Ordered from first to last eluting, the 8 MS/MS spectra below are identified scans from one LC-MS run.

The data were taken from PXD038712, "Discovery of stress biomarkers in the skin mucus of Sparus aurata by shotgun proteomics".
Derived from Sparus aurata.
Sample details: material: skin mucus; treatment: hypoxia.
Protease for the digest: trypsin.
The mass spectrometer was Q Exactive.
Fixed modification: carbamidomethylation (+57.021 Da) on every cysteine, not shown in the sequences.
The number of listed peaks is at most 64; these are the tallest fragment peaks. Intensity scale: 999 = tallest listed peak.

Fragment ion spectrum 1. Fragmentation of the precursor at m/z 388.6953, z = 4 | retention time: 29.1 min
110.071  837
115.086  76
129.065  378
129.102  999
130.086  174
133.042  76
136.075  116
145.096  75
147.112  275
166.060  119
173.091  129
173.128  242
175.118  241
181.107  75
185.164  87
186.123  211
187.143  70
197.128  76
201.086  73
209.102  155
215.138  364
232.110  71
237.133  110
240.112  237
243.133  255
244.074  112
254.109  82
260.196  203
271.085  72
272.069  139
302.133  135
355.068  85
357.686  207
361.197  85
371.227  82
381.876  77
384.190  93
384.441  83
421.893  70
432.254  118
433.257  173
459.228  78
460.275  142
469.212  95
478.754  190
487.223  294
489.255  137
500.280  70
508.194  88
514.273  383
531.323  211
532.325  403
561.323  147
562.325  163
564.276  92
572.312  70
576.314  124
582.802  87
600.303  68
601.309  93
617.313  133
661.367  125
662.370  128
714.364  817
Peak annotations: immonium H (110.071) | immonium C(cam) (133.042) | y1+ (175.118) | b4-H2O++ (254.109) | b2-H2O+ (271.085) | b2-NH3+ (272.069) | y5++ (357.686) | y2+ (361.197) | precursor-H2O++++ (384.190) | precursor-NH3++++ (384.441) | y11+++ (421.893) | y8++ (478.754) | y3+ (489.255) | b4-NH3+ (508.194) | y9++ (514.273) | y10++ (582.802) | y4+ (617.313) | y5+ (714.364)
Ranked matches:
* QCVHAGGKPQQWR (prob. 99%)
Modifications: only the fixed ones
Mass error: -0.2 ppm
Cleavages seen: 9 of 12
Organism: Sparus aurata
Observed mass: 1550.752 Da

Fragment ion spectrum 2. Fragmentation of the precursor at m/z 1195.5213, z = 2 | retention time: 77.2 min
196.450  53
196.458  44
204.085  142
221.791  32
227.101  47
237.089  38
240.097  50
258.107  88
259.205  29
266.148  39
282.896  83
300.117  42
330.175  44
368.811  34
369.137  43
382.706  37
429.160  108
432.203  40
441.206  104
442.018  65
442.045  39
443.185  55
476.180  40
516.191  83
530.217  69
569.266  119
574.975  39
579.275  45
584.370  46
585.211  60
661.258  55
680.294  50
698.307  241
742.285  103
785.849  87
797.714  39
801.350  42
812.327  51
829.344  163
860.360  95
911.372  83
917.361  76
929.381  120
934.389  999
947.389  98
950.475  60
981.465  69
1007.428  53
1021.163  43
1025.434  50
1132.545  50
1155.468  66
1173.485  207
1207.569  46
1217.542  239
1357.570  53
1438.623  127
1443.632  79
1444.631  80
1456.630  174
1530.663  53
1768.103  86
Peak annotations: PE internal (227.101) | y2+ (237.089) | QE-H2O internal (240.097) | QE internal (258.107) | PSD internal (300.117) | PSDE internal (429.160) | b5+ (432.203) | PASGQ internal (441.206) | GQQE internal (443.185) | y4-H2O+ (476.180) | PSDES internal (516.191) | PASGQQ internal (569.266) | y6-H2O+ (661.258) | b9+ (860.360) | y9-NH3+ (917.361) | b10-H2O+ (929.381) | y9+ (934.389) | b10+ (947.389) | b12-H2O+ (1155.468) | b12+ (1173.485) | y12+ (1217.542) | b14+ (1357.570) | b15-H2O+ (1438.623) | y14+ (1443.632) | y14+ isotope (1444.631) | b15+ (1456.630) | y15+ (1530.663)
Ranked matches:
* SGISSPSDESPEPSVPASGQQEMS (prob. 90%)
Modifications: none
Mass error: +2.2 ppm
Cleavages seen: 7 of 23
Organism: Sparus aurata
Observed mass: 2389.028 Da

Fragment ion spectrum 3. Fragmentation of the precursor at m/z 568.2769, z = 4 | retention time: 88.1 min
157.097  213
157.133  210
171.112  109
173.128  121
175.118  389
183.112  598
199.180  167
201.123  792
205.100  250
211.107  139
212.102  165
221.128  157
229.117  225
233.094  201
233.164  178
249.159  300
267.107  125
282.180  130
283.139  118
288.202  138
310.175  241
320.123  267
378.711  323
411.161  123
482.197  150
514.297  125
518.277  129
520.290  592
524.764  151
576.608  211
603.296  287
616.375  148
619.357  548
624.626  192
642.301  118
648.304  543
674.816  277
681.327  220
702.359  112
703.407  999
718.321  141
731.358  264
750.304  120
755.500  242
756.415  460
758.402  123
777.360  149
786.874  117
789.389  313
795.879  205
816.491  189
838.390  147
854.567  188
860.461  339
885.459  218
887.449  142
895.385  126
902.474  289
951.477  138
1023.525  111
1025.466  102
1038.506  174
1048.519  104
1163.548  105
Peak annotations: VA internal (171.112) | y1+ (175.118) | a2+ (201.123) | TM-CO internal (205.100) | b2-H2O+ (211.107) | b2+ (229.117) | TM internal (233.094) | HE internal (267.107) | y2+ (288.202) | b3-H2O+ (310.175) | y6++ (378.711) | GSHE internal (411.161) | y4+ (520.290) | y8++ (524.764) | y14+++ (576.608) | y5+ (619.357) | y16+++ (624.626) | y17+++ (648.304) | y11++ (674.816) | y18+++ (681.327) | y12++ (731.358) | y6+ (756.415) | y13-H2O++ (786.874) | y13++ (795.879) | y7+ (885.459) | y8+ (1048.519) | y9+ (1163.548)
Ranked matches:
* EVVAGSHELGQDYEHVTMLR (prob. 99%)
Modifications: none
Mass error: -0.5 ppm
Cleavages seen: 15 of 19
Organism: Sparus aurata
Observed mass: 2269.078 Da

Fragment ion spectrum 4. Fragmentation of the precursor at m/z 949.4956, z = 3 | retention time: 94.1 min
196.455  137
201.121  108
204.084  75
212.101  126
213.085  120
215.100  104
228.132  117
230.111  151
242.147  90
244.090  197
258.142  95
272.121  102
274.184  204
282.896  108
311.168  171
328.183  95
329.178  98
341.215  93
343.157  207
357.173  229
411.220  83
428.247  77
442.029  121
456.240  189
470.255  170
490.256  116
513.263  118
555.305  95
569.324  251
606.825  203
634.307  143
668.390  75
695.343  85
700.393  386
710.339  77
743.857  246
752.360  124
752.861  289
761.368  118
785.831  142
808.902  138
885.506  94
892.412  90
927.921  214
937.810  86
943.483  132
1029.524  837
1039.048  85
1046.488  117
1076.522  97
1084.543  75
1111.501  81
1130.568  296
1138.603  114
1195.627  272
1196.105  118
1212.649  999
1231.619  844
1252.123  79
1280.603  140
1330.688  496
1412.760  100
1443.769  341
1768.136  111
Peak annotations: TV internal (201.121) | b2-H2O+ (212.101) | b2-NH3+ (213.085) | VQ internal (228.132) | b2+ (230.111) | QD internal (244.090) | y2-NH3+ (258.142) | b3-H2O+ (311.168) | b3+ (329.178) | VQD internal (343.157) | y4+ (490.256) | PTEGK internal (513.263) | y11++ (606.825) | y6+ (700.393) | b13-H2O++ (752.360) | b13-NH3++ (752.861) | b13++ (761.368) | b14-H2O++ (808.902) | y8+ (885.506) | b8-NH3+ (892.412) | precursor-H2O+++ (943.483) | y18-NH3++ (1029.524) | y11+ (1212.649) | b11-NH3+ (1280.603) | y13+ (1412.760)
Ranked matches:
* QTVQDTVHIFQHSIPTEGKPITNQK (prob. 90%)
Modifications: none
Mass error: -2.6 ppm
Cleavages seen: 8 of 24
Organism: Sparus aurata
Observed mass: 2845.465 Da

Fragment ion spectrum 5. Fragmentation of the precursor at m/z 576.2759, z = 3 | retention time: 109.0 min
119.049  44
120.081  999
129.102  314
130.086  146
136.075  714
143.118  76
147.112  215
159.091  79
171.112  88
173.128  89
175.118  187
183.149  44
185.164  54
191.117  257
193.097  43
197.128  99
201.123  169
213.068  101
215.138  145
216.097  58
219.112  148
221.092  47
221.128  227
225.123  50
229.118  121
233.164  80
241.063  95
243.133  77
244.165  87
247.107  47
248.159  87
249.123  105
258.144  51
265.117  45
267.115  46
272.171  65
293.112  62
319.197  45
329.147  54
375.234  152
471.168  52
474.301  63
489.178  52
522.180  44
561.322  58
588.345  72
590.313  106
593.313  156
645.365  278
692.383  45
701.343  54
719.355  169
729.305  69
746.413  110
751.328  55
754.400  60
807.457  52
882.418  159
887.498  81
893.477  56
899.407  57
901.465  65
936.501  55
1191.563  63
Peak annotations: y1-H2O+ (129.102) | y1-NH3+ (130.086) | immonium Y (136.075) | y1+ (147.112) | a2+ (201.123) | b2+ (229.118) | y2+ (248.159) | YEND internal (522.180) | y5+ (590.313) | y6-H2O+ (701.343) | y6+ (719.355) | y7+ (882.418)
Ranked matches:
* VEVDMTGLYENDLTK (prob. 90%)
Modifications: none
Mass error: -4.2 ppm
Cleavages seen: 6 of 14
Organism: Sparus aurata
Observed mass: 1725.806 Da

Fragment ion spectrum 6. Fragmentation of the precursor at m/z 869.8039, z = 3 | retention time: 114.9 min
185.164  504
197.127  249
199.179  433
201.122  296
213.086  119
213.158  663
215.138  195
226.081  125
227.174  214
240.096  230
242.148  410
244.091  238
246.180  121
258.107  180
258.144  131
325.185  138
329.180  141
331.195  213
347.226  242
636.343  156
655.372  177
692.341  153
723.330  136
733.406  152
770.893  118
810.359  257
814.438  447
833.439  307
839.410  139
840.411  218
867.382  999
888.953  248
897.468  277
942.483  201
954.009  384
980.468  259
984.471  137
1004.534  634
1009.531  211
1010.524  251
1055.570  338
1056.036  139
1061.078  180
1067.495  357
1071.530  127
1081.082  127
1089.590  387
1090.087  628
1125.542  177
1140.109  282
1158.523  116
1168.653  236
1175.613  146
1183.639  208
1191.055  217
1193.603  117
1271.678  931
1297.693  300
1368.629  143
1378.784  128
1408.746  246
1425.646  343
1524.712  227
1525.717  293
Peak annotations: b3+ (242.148) | y2+ (246.180) | GLS internal (258.144) | b4+ (329.180) | y3+ (347.226) | y12++ (636.343) | y7+ (733.406) | y16++ (833.439) | y17-NH3++ (888.953) | y17++ (897.468) | y18++ (954.009) | y19++ (1004.534) | y20++ (1061.078) | y21-NH3++ (1081.082) | y21++ (1089.590) | y21++ isotope (1090.087) | y22++ (1140.109) | y12+ (1271.678) | y13+ (1408.746)
Ranked matches:
* AGLSTGLTLQGTVHPELAQSGELTVK (prob. 99%)
Modifications: none
Mass error: -0.6 ppm
Cleavages seen: 13 of 25
Organism: Sparus aurata
Observed mass: 2606.390 Da
Apparently also in the isolation window: LIDEVDRTLLENESLGSSCESLK, charge 3, m/z 869.77; its peaks: b2+ (227.174) | y6+ (723.330) | y7+ (810.359) | y8+ (867.382) | b8+ (942.483) | y9+ (980.468) | b9+ (1055.570) | y10+ (1067.495) | b10+ (1168.653) | b11+ (1297.693)

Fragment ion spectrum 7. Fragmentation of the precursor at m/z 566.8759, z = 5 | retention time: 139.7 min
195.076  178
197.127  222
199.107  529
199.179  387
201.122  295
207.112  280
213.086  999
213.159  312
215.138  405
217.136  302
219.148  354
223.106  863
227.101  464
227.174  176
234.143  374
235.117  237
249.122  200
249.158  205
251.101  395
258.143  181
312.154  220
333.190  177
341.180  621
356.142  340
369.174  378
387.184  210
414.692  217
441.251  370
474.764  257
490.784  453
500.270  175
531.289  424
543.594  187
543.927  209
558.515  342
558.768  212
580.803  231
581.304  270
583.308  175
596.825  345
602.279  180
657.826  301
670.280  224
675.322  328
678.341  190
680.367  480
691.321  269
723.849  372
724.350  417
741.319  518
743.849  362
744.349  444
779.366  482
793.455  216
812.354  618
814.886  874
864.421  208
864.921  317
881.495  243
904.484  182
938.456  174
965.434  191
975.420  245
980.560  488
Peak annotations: b2-H2O+ (213.086) | TGV internal (258.143) | y2+ (333.190) | PEE internal (356.142) | b4-H2O+ (369.174) | b4+ (387.184) | y6++ (414.692) | b5+ (500.270) | y4+ (531.289) | y14+++ (543.594) | y14+++ isotope (543.927) | b6-H2O+ (583.308) | PEEFV internal (602.279) | y10++ (657.826) | y5+ (691.321) | y12++ (743.849) | y12++ isotope (744.349) | y13++ (779.366) | y14++ (814.886) | y15++ (864.421) | y15++ isotope (864.921) | y7+ (965.434)
Ranked matches:
* ETGVITPEEFVAAGDHLVHHCPTWK (prob. 99%)
Modifications: only the fixed ones
Mass error: -4.0 ppm
Cleavages seen: 12 of 24
Organism: Sparus aurata
Observed mass: 2829.343 Da

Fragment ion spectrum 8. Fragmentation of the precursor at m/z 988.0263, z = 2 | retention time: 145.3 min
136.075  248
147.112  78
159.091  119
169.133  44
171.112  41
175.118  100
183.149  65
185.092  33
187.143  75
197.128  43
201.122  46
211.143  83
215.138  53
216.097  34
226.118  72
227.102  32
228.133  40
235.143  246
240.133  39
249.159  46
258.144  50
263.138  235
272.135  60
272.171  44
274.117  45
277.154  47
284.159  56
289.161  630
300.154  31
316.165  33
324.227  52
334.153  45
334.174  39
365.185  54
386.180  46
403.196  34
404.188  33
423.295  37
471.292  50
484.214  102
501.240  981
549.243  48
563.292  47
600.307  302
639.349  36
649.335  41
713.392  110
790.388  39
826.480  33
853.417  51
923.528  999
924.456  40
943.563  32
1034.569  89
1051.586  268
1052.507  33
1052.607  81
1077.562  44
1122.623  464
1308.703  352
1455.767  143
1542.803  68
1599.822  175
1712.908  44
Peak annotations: immonium Y (136.075) | immonium W (159.091) | VP-CO internal (169.133) | IG internal (171.112) | y1+ (175.118) | PL-CO internal (183.149) | VP internal (197.128) | PL internal (211.143) | QP internal (226.118) | a2+ (235.143) | IGS-H2O internal (240.133) | YI-CO internal (249.159) | IGS internal (258.144) | b2+ (263.138) | y2-NH3+ (272.135) | YI internal (277.154) | y2+ (289.161) | PLL internal (324.227) | FW internal (334.153) | YIG internal (334.174) | y3-H2O+ (386.180) | y3+ (404.188) | PLLV internal (423.295) | y4-NH3+ (484.214) | y4+ (501.240) | y5+ (600.307) | b6-H2O+ (649.335) | y6+ (713.392) | y7+ (826.480) | b7+ (853.417) | y8+ (923.528) | b8+ (924.456) | y9-NH3+ (1034.569) | y9+ (1051.586) | b9+ (1052.507) | y10+ (1122.623) | y11+ (1308.703) | y12+ (1455.767) | y13+ (1542.803) | y14+ (1599.822) | y15+ (1712.908)
Ranked matches:
* VYIGSFWAQPLLVPDNR (prob. 99%)
Modifications: none
Mass error: +0.9 ppm
Cleavages seen: 15 of 16
Organism: Sparus aurata
Observed mass: 1974.038 Da